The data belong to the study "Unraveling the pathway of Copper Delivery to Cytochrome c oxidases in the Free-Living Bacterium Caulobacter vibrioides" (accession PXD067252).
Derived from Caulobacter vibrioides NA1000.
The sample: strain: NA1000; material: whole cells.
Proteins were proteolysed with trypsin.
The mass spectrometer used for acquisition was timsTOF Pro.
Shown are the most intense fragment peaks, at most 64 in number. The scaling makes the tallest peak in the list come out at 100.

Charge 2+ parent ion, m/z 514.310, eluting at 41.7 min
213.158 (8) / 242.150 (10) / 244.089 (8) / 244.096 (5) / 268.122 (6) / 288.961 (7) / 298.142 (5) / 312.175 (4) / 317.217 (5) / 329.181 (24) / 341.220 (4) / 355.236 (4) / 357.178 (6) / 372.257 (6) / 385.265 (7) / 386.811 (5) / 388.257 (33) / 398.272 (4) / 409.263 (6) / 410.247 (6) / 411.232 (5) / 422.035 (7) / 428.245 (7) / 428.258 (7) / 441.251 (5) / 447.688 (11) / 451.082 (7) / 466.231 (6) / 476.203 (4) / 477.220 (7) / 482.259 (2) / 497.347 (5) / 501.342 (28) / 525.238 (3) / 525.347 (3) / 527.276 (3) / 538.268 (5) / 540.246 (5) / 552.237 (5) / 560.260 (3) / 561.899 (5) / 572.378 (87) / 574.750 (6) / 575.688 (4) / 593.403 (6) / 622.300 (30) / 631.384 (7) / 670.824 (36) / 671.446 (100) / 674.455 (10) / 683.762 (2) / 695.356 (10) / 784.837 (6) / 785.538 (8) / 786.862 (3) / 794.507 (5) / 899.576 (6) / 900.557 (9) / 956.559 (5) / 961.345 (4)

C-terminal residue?
Lysine, symbol K.

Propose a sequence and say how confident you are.
AGDIVALAGLK 99%

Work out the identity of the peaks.
317.217 y3, 388.257 y4, 501.342 y5, 572.378 y6, 671.446 y7, 244.096 b3, 357.178 b4, 527.276 b6, 329.181 a4, 213.158 internal-IV, 242.150 internal-LAG, 355.236 internal-VALA

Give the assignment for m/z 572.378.
The peak at m/z 572.378 is assigned to y6, which represents the last 6 residues (ALAGLK), charge 1+.